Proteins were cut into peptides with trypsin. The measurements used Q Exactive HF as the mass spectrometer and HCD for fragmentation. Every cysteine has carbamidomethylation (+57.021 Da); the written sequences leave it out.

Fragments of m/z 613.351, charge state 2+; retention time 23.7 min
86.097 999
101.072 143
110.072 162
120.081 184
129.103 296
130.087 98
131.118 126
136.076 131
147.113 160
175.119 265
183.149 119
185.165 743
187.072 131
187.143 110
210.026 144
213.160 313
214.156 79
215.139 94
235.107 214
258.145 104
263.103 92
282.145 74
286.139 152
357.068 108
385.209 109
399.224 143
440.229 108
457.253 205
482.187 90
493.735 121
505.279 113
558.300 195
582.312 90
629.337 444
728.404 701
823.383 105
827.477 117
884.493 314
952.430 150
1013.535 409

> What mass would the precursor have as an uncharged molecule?
1224.687 Da, which is the difference m/z − 1.00728 multiplied by 2.

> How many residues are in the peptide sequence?
Residue count: 12.

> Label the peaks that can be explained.
175.12 [y1], 457.25 [y4], 558.30 [y5], 629.34 [y6], 728.40 [y7], 827.48 [y8], 884.49 [y9], 1013.54 [y10], 213.16 [b2], 399.22 [b4], 440.23 [y4-NH3], 185.17 [a2], 187.07 [internal-EG], 286.14 [internal-EGV], 385.21 [internal-EGVV], 86.10 [imm(L/I)]

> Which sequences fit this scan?
VIEGVVATPNAR
Certainty: near certain

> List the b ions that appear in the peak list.
b2 and b4.

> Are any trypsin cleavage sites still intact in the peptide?
Zero missed sites.

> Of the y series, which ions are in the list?
y1, y4, y5, y6, y7, y8, y9 and y10.